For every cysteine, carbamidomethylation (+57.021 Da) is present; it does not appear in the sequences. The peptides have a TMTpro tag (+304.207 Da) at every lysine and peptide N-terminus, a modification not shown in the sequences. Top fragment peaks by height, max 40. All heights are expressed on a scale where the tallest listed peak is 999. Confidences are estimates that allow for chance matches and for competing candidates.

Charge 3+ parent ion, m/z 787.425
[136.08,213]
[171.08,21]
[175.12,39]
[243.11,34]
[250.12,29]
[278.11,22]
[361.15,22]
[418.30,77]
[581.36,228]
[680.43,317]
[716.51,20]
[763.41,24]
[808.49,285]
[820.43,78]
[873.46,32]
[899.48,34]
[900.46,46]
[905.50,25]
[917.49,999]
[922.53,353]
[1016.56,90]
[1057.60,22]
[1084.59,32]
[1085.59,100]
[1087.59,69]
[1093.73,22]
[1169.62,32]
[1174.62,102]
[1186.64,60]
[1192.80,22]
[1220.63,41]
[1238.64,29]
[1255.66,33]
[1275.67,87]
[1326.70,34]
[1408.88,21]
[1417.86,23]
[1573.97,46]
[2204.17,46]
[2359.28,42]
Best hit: LYVQNYTSAVPGTCLTIR
Est. probability: 99%
PTMs: only the fixed ones | Elemental formula: C99[13C]7H171N25[15N]2O31S | Theoretical neutral mass: 2359.2531 Da | Intensity explained: 89% | Bond coverage: 13 of 17 | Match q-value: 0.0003 | Protein match: Sorting nexin-27 (Snx27, Q8K4V4) | Protein positions: 339-356 | Organism: Rattus norvegicus | Observed mass: 2359.253 Da | Order not fixed by the main ion series: T13-I17
Ions assigned:
* 175.12 = y1
* 763.41 = y6
* 820.43 = y7
* 917.49 = y8
* 1016.56 = y9
* 1087.59 = y10
* 1174.62 = y11
* 1275.67 = y12
* 418.30 = b1
* 581.36 = b2
* 680.43 = b3
* 808.49 = b4
* 922.53 = b5
* 1085.59 = b6
* 1186.64 = b7
* 899.48 = y8-H2O
* 900.46 = y8-NH3
* 905.50 = b5-NH3
* 1169.62 = b7-NH3
* 1255.66 = b8-H2O
* 1326.70 = b9-H2O
* 1057.60 = a6
* 243.11 = int. QN
* 250.12 = int. NY-CO
* 278.11 = int. NY
* 136.08 = Imm-Y

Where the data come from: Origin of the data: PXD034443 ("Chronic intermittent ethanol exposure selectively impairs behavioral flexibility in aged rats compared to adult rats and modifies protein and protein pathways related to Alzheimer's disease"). The sample derives from Rattus norvegicus. Recorded for this sample: material: hippocampus; time: young adult (8 weeks old at start); tmt mix: ethanol gavage and water gavage rats; fraction: 15. Peptides were generated by digestion with trypsin. Instrument | Q Exactive HF.